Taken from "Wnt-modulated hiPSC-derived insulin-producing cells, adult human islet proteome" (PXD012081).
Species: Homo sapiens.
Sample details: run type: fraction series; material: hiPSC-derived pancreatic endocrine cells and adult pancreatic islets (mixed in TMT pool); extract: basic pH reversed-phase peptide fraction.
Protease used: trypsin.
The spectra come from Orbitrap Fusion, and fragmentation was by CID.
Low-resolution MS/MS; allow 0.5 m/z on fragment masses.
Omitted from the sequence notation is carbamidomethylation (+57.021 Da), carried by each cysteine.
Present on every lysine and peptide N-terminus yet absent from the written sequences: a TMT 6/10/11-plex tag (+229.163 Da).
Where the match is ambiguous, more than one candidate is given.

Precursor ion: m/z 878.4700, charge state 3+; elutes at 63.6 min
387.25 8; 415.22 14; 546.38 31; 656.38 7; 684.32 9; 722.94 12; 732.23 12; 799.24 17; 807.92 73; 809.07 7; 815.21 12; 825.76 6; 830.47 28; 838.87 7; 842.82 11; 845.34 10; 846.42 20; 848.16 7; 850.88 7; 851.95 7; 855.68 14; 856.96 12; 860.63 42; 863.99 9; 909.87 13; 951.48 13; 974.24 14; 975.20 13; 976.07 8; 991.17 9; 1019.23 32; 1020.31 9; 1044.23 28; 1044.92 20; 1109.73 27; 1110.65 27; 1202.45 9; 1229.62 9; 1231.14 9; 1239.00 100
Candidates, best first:
1. GQP[+15.9949]GVMGFP[+15.9949]GP[+15.9949]KGANGEP[+15.9949]GK [very weak, 35%]
2. something else [moderate, 65%]
Neutral mass: 2632.388 Da
Peak identities: {"y(12)²⁺": 807.92, "b(8)": 1019.23, "y(3)": 546.38, "b(12)²⁺": 830.47, "y(18)²⁺": 1109.73, "y(6)": 846.42, "b(2) or y(2)-H2O": 415.22, "y(8)": 974.24, "y(14)²⁺": 909.87, "b(15)²⁺": 951.48, "y(10)²⁺": 722.94, "b(6)": 815.21, "y(5)": 732.23, "b(5)": 684.32, "b(8) iso1": 1020.31, "a(2)": 387.25, "a(5)": 656.38}